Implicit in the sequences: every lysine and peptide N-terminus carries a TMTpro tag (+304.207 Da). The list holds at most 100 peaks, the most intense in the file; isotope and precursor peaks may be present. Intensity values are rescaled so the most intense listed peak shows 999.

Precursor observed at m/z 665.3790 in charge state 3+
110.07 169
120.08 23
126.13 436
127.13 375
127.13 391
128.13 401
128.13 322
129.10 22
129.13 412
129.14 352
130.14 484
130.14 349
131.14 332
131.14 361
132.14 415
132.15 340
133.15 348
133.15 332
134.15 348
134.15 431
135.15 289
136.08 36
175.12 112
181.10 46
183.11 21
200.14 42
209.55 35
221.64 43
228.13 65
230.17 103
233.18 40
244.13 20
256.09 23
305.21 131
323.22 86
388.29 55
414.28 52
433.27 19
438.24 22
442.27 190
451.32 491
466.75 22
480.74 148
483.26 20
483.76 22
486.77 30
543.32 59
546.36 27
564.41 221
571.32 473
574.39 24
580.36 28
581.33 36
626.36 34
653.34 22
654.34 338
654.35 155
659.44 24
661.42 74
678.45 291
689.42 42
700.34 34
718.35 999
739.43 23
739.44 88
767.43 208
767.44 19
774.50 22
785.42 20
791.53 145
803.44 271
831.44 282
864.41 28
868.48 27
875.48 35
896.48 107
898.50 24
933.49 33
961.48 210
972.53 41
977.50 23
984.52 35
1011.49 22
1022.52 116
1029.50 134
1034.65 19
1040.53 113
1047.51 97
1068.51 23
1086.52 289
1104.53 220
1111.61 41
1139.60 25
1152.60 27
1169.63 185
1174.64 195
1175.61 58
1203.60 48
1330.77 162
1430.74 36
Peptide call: HEM(ox)IESGVINLK - 0.99
Molecular formula: C75[13C]14H150N18[15N]4O26S
Mass error: -0.6 ppm
Cleavages seen: 11 of 11
Species: Homo sapiens
Residues whose order the peaks leave open: none
Assigned peaks:
110.07 → immonium H
126.13 → tag reporter
127.13 → tag reporter
127.13 → tag reporter
128.13 → tag reporter
128.13 → tag reporter
129.13 → tag reporter
129.14 → tag reporter
130.14 → tag reporter
130.14 → tag reporter
131.14 → tag reporter
131.14 → tag reporter
132.14 → tag reporter
132.15 → tag reporter
133.15 → tag reporter
133.15 → tag reporter
134.15 → tag reporter
134.15 → tag reporter
135.15 → tag reporter
200.14 → IN-CO internal
221.64 → b1 2+
228.13 → IN internal
244.13 → SGV internal
305.21 → cleaved tag
414.28 → a1
442.27 → b1
451.32 → y1
480.74 → b5 2+
543.32 → a2
564.41 → y2
571.32 → b2
654.35 → b3-CH4SO
661.42 → y3-NH3
678.45 → y3
700.34 → b3-H2O
718.35 → b3
767.44 → b4-CH4SO
774.50 → y4-NH3
791.53 → y4
803.44 → a4
831.44 → b4
896.48 → b5-CH4SO
1029.50 → b6-H2O
1034.65 → y7
1040.53 → b7-CH4SO
1047.51 → b6
1086.52 → b7-H2O
1104.53 → b7
1139.60 → b8-CH4SO
1175.61 → a8
1203.60 → b8

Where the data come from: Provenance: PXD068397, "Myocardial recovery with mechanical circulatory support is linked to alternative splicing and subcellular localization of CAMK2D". The sample material stems from Homo sapiens. Digest: trypsin. What were the spectra measured on? Q Exactive HF-X. Processing: isotope clusters collapsed and converted to charge 1; other peaks left as measured.